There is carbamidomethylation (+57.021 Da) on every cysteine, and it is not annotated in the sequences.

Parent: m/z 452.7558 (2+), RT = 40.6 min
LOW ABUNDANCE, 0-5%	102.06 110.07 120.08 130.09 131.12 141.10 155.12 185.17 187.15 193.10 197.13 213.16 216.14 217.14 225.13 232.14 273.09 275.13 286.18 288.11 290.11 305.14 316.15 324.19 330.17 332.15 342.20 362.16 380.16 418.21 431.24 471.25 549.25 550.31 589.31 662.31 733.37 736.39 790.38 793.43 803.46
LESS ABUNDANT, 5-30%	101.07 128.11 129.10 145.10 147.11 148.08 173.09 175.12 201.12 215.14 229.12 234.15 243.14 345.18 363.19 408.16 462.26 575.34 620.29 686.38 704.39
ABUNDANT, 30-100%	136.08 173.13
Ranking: {"TVEIVESK": "secure, 99%"}
Mods: none
Cleavages seen: 7 of 7
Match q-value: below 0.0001
Protein match: Uncharacterized protein (A0A8R2QW25)
Protein positions: 263-270
Organism: Bombyx mori
Residues the ladder does not order: none
Fragment matches:
mz,ion
147.11,y1
234.15,y2
363.19,y3
462.26,y4
575.34,y5
704.39,y6
803.46,y7
201.12,b2
330.17,b3
129.10,y1-18
130.09,y1-17
216.14,y2-18
345.18,y3-18
686.38,y6-18
173.13,a2
185.17,int. IV-28
213.16,int. IV
215.14,int. EI-28
225.13,int. EI-18
229.12,int. VE
243.14,int. EI
316.15,int. VES
324.19,int. VEI-18
342.20,int. VEI
471.25,int. EIVE
102.06,imm. E

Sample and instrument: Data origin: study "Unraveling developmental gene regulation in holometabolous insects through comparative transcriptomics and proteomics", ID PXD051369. The sample under study is from Bombyx mori. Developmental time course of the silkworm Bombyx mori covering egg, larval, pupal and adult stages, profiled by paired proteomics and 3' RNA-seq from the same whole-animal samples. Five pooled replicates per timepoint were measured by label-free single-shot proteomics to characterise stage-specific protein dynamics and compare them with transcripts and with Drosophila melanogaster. Sample conditions: material: whole animal; time: egg, freshly laid (white); stage: egg. Protease: trypsin. Setup: Orbitrap Exploris 480, HCD.